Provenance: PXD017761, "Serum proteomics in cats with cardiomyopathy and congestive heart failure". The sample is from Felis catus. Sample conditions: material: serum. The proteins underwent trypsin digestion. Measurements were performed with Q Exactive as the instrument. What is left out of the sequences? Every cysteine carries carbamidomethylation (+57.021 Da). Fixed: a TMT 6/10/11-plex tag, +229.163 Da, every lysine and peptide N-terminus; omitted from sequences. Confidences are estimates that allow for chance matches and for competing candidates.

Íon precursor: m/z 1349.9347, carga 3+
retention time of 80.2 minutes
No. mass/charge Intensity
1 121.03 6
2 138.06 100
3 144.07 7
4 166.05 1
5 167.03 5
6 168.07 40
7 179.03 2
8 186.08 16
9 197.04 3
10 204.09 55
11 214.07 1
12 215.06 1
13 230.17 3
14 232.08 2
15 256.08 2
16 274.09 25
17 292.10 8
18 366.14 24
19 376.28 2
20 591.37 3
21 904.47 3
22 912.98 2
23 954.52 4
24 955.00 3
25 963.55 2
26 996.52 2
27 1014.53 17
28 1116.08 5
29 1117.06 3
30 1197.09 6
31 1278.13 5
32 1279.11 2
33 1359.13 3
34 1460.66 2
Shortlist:
1) NSSLCALCVGSAK with an N-glycan of about 2223 Da, composition not settled, 0.90
Observed mass: 4046.782 Da
Peak identities:
HexNAc fragment 138.06
HexNAc 204.09
HexNAc-2H2O 168.07
HexHexNAc 366.14
Y1^2+ 1014.53
HexNAc-H2O 186.08
HexNAc fragment 144.07
Y3^2+ 1197.09
Y4^2+ 1278.13
Y2^2+ 1116.08
y4 591.37
tag ion 230.17
Y5^2+ 1359.13
y1 376.28
Y0^2+ 912.98
y7 963.55